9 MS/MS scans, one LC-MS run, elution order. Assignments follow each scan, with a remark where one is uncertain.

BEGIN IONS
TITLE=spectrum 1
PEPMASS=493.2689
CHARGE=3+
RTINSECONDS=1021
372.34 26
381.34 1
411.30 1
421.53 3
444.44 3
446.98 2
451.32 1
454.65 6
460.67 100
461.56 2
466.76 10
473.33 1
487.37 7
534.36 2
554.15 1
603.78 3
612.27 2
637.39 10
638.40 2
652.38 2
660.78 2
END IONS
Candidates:
#1 [+229.1629]-SK[+229.1629]S[+79.9663]PEHVR | 85%
#2 [+229.1629]-S[+79.9663]K[+229.1629]SPEHVR | 10%
The fragments leave the site open.
Intensity explained: 78% | Protein's organism: Mus musculus
Interpreted peaks for the first candidate: y5 (637.39); b5 2+ (534.36); b3-H3PO4 2+ (372.34); precursor-H3PO4 3+ (460.67); precursor-H2O 3+ (487.37); y5 isotope (638.40)

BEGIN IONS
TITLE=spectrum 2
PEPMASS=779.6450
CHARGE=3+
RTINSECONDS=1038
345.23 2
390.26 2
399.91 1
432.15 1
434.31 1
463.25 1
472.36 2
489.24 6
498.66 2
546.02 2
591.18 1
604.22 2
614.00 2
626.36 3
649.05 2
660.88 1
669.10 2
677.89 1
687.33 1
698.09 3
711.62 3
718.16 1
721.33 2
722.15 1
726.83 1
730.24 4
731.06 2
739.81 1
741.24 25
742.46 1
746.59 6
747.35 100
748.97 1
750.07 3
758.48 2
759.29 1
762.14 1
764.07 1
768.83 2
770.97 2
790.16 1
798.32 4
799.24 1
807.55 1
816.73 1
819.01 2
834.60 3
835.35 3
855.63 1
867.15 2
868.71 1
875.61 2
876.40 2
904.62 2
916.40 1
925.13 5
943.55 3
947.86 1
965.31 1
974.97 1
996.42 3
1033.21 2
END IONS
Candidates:
#1 [+229.1629]-DSGHGDS[+79.9663]EQGDSDHDVTNR | 90%
Intensity explained: 61% | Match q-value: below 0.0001 | Protein's organism: Mus musculus
Interpreted peaks: y5 (604.22); y8 (943.55); b4 (626.36); b6 (798.32); b8-H3PO4 (996.42); b11-H3PO4 2+ (649.05); b13-H3PO4 2+ (750.07); y6 or b12 2+ (741.24); precursor-H3PO4 3+ (747.35); b6 isotope (799.24)

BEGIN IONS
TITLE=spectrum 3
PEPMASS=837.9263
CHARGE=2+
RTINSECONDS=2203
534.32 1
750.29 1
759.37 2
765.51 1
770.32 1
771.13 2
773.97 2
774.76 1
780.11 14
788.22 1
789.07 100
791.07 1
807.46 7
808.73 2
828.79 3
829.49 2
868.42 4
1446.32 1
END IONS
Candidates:
#1 [+229.1629]-RSS[+79.9663]LDGSESAK[+229.1629] | 45%
#2 [+229.1629]-RS[+79.9663]SLDGSESAK[+229.1629] | 45%
The fragments leave the site open.
Protein's organism: Mus musculus
Interpreted peaks for the first candidate: y3 (534.32); y6 (807.46); b5 (868.42); b5-H3PO4 (770.32); precursor-H3PO4 2+ (789.07); precursor-H2O 2+ (828.79)

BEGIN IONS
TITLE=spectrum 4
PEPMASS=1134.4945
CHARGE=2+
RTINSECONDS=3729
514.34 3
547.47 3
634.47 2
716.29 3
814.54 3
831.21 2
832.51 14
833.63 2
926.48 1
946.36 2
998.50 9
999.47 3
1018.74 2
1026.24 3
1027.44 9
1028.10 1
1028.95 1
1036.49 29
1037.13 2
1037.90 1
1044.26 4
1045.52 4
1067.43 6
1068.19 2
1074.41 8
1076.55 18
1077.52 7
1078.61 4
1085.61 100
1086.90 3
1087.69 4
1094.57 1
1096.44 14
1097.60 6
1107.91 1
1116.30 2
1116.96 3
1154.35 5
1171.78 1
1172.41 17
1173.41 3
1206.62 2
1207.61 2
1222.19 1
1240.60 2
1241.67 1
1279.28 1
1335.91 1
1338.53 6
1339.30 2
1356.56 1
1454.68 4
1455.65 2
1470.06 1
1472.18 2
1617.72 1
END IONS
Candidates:
#1 [+229.1629]-S[+79.9663]QSSDTEQPS[+79.9663]PTSGGGK[+229.1629] | 45%
#2 [+229.1629]-SQS[+79.9663]SDTEQPS[+79.9663]PTSGGGK[+229.1629] | 40%
#3 [+229.1629]-SQSS[+79.9663]DTEQPS[+79.9663]PTSGGGK[+229.1629] | 15%
The fragments leave the site open.
Protein's organism: Mus musculus
Interpreted peaks for the first candidate: y4 (547.47); y5 (634.47); y7 (832.51); y9 (1096.44); y12 (1454.68); b7 (1044.26); b8 (1172.41); y9-H3PO4 (998.50); y10-H2O (1206.62); b3-H3PO4 (514.34); b5-H3PO4 (716.29); b7-H3PO4 (946.36); b7-H2O (1026.24); b7-NH3 (1027.44); b8-H3PO4 (1074.41); b8-H2O (1154.35); b10-H3PO4 (1338.53); precursor-H3PO4 2+ (1085.61); y7 isotope (833.63); y9 isotope (1097.60); b8 isotope (1173.41); y12 isotope (1455.65)

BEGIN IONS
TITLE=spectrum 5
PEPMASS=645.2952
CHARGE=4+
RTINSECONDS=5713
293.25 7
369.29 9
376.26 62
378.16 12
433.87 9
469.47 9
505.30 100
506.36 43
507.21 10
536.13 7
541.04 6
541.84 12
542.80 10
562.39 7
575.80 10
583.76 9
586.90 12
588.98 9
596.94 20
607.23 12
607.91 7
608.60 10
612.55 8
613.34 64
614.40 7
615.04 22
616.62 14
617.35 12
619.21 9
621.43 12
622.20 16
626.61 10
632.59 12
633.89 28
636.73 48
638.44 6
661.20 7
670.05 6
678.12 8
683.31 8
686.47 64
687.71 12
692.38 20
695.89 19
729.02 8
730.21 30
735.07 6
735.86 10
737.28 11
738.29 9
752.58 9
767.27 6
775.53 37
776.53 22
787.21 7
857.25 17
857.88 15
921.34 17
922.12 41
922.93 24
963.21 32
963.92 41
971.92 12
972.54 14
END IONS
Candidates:
#1 [+229.1629]-TTRS[+79.9663]PDTSAYC[+57.0215]YETMEK[+229.1629] | 50%
#2 [+229.1629]-TTRSPDTS[+79.9663]AYC[+57.0215]YETMEK[+229.1629] | 20%
#3 [+229.1629]-TTRSPDT[+79.9663]SAYC[+57.0215]YETMEK[+229.1629] | 5%
#4 [+229.1629]-TT[+79.9663]RSPDTSAYC[+57.0215]YETMEK[+229.1629] | 5%
The fragments leave the site open.
Protein's organism: Mus musculus
Interpreted peaks for the first candidate: y1 (376.26); y2 (505.30); y5 2+ (433.87); b11 2+ (775.53); b13 2+ (921.34); b14 2+ (971.92); b10-H2O 2+ (686.47); y4 2+ or b4-H2O 2+ (369.29); b4 2+ or b5-H3PO4 2+ (378.16); y4 or b4-H2O (737.28); y2 isotope (506.36)

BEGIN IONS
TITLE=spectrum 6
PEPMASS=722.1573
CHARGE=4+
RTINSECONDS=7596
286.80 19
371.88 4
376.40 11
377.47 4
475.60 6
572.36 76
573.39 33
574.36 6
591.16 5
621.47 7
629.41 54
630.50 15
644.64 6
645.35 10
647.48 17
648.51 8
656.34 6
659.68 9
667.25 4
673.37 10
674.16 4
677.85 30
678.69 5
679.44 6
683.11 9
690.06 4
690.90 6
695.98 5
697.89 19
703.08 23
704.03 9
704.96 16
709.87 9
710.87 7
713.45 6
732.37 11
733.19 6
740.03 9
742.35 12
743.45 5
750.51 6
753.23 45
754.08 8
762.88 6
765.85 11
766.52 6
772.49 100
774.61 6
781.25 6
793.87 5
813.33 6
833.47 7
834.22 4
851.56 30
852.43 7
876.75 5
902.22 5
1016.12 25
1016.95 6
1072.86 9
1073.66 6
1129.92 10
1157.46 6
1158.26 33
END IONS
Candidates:
#1 [+229.1629]-GQS[+79.9663]PTAPGPTK[+229.1629]DQGAVLLGPVK[+229.1629] | 90%
#2 [+229.1629]-GQSPT[+79.9663]APGPTK[+229.1629]DQGAVLLGPVK[+229.1629] | 5%
The fragments leave the site open.
Intensity explained: 46% | Protein's organism: Mus musculus
Interpreted peaks for the first candidate: y1 (376.40); y3 (572.36); y3 2+ (286.80); y4 (629.41); y5 (742.35); y5 2+ (371.88); y17 3+ (703.08); b6 (851.56); b16 2+ (1016.12); b17 2+ (1072.86); b11-H3PO4 2+ (732.37); b6-H3PO4 or b18 3+ (753.23); precursor-H3PO4 4+ (697.89); y3 isotope (573.39); y4 isotope (630.50); y5 isotope (743.45); b6 isotope (852.43)

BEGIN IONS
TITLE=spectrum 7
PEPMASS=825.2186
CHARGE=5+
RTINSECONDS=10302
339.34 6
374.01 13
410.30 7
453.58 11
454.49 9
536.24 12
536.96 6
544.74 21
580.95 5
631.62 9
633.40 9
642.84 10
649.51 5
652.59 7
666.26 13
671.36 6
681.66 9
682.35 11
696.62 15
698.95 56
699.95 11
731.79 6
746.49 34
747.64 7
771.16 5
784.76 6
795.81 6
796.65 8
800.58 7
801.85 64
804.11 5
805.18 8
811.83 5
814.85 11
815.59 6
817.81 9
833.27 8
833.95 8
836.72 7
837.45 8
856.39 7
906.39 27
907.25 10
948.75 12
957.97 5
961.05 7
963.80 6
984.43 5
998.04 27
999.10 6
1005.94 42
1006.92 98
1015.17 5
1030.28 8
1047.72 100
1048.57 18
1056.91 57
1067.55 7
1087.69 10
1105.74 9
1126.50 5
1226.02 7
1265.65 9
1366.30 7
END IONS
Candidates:
#1 [+229.1629]-SPSVS[+79.9663]PDRGSTPTSPYSVPQIAPLPSSTLC[+57.0215]PIC[+57.0215]K[+229.1629] | 25%
#2 [+229.1629]-SPSVSPDRGSTPTS[+79.9663]PYSVPQIAPLPSSTLC[+57.0215]PIC[+57.0215]K[+229.1629] | 20%
#3 [+229.1629]-S[+79.9663]PSVSPDRGSTPTSPYSVPQIAPLPSSTLC[+57.0215]PIC[+57.0215]K[+229.1629] | 15%
#4 [+229.1629]-SPSVSPDRGST[+79.9663]PTSPYSVPQIAPLPSSTLC[+57.0215]PIC[+57.0215]K[+229.1629] | 10%
The fragments leave the site open.
Interpreted peaks for the first candidate: y2 (536.24); y3 (649.51); y4 (746.49); y4 2+ (374.01); y5 (906.39); y10 2+ (696.62); y12 2+ (801.85); y16 2+ (1005.94); b17 2+ (1006.92); b18 2+ (1056.91); b17-H3PO4 2+ (957.97); b17-H2O 2+ (998.04); b18-H2O 2+ (1047.72); y4 isotope (747.64); y5 isotope (907.25)

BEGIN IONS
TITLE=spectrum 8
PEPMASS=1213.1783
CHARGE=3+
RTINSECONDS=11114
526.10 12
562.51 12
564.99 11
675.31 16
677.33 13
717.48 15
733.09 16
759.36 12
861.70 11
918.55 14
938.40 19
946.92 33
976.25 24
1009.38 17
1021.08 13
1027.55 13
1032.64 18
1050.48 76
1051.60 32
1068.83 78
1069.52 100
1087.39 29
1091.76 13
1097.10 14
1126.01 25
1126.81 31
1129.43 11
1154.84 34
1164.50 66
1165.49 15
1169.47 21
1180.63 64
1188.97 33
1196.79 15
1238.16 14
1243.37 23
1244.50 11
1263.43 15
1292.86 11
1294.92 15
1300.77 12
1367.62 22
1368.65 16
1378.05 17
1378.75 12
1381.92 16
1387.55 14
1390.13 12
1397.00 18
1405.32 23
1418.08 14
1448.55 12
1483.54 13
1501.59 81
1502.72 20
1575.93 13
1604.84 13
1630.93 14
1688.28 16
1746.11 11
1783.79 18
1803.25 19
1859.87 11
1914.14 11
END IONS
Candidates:
#1 [+229.1629]-AEAEEQETESLEESTDESEEES[+79.9663]EEEPK[+229.1629] | 85%
Intensity explained: 27% | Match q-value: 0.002 | Protein's organism: Mus musculus
Interpreted peaks: y6 (1027.55); y10 (1501.59); y18 2+ (1196.79); y25 2+ (1604.84); b5 (759.36); b15 2+ (946.92); b17 2+ (1068.83); y6-H2O (1009.38); y10-H2O (1483.54); y14-H3PO4 2+ (918.55); b23-H3PO4 2+ (1405.32); precursor-H3PO4 3+ (1180.63); y10 isotope (1502.72)

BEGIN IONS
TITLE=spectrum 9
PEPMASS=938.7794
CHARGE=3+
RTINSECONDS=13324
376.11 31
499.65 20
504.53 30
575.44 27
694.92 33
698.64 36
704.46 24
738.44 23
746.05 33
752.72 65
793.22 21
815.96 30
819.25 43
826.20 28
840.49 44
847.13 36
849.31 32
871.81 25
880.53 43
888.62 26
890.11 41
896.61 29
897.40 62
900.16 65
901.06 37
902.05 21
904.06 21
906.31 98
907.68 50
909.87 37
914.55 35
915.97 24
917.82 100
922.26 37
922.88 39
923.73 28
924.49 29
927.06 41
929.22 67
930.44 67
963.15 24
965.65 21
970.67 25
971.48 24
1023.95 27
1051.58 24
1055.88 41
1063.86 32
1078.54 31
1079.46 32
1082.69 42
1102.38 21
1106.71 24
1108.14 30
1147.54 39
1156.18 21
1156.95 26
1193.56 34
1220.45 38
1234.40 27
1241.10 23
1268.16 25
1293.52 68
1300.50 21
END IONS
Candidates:
#1 [+229.1629]-SASS[+79.9663]S[+79.9663]EELINTLNFLDEAQK[+229.1629] | 25%
#2 [+229.1629]-SAS[+79.9663]S[+79.9663]SEELINTLNFLDEAQK[+229.1629] | 25%
#3 [+229.1629]-SAS[+79.9663]SS[+79.9663]EELINTLNFLDEAQK[+229.1629] | 25%
#4 [+229.1629]-S[+79.9663]ASS[+79.9663]SEELINTLNFLDEAQK[+229.1629] | 10%
The fragments leave the site open.
Interpreted peaks for the first candidate: y1 (376.11); y2 (504.53); y3 (575.44); y5 (819.25); y7 (1079.46); y8 (1193.56); b9 (1293.52); b16 2+ (1055.88); b18 2+ (1156.18); b19 2+ (1220.45); b11-H2O 2+ (746.05); precursor-H3PO4 3+ (906.31)

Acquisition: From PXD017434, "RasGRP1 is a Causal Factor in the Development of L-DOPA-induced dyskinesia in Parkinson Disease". Source species: Mus musculus. Cleavage enzyme: trypsin. MS/MS on Orbitrap Fusion, fragmentation by CID. Expect fragment mass errors of up to 0.5 m/z.